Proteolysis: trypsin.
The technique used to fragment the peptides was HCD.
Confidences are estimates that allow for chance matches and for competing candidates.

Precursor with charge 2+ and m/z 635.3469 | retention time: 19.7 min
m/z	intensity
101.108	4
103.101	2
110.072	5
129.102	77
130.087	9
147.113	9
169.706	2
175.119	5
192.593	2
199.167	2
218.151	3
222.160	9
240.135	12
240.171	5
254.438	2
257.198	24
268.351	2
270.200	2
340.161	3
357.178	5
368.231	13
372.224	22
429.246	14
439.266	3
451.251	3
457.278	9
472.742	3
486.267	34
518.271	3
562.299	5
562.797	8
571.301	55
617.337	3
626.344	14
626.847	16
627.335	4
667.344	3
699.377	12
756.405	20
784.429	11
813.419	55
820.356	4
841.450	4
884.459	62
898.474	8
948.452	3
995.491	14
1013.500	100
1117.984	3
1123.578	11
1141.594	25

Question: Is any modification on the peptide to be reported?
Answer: No modifications to list.

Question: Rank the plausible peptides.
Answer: KKEAGGGGVGGPGAK
How sure: high, 99%
Other candidates: none

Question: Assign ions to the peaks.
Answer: y13 at 1013.500 | y1-H2O at 129.102 | y12 at 884.459 | y11 at 813.419 | y14++ at 571.301 | y6 at 486.267 | y14 at 1141.594 | b2 at 257.198 | y4 at 372.224 | y10 at 756.405 | p-H2O++ 13C at 626.847 | y13-H2O at 995.491 | p-H2O++ at 626.344 | y5 at 429.246 | b3-H2O at 368.231 | y9 at 699.377 | b14 at 1123.578 | b9 at 784.429 | b4 at 457.278 | y1 at 147.113 | y1-NH3 at 130.087 | b11 at 898.474 | b2-NH3 at 240.171 | b14++ at 562.299 | a1 at 101.108 | b10 at 841.450 | y2 at 218.151 | b4-H2O at 439.266 | b8-H2O at 667.344 | b13-NH3++ at 518.271

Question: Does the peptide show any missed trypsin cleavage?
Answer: 2 altogether: after K1 and K2.